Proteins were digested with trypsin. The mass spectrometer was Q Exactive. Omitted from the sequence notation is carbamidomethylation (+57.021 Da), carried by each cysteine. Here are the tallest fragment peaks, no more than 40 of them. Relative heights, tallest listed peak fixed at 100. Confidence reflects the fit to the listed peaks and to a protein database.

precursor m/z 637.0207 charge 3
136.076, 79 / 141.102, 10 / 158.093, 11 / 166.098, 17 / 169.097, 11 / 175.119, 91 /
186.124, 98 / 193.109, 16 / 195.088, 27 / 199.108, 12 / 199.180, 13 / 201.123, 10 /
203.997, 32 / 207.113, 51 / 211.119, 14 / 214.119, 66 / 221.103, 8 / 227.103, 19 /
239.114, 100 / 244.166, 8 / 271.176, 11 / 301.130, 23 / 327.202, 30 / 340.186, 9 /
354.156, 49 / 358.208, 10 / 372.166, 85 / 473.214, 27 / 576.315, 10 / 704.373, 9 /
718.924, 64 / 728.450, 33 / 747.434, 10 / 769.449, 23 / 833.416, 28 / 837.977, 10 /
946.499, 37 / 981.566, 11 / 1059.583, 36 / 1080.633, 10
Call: AYHTPEIVNRPMLVLR - strong
PTMs: none | Monoisotopic mass: 1908.0404 Da | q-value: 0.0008
Interpreted peaks:
- 136.076: imm Y
- 158.093: y1-17
- 175.119: y1
- 199.108: int(TP)
- 207.113: a2
- 211.119: int(HT-28)
- 221.103: int(HT-18)
- 227.103: int(PE)
- 239.114: int(HT)
- 271.176: y2-17
- 301.130: int(YH)
- 340.186: int(PEI)
- 354.156: b3-18
- 372.166: b3
- 473.214: b4
- 718.924: y12^2+
- 728.450: y6
- 769.449: y13^2+
- 837.977: y14^2+
- 981.566: y8-17
- 1080.633: y9-17
Further peaks fit a co-eluting peptide: NVIIEQAFGGPK, charge 2, m/z 636.85; its peaks: b2 214.119, y2 244.166, b3 327.202, y4 358.208, y6 576.315, y7 704.373, y8 833.416, y9 946.499, y10 1059.583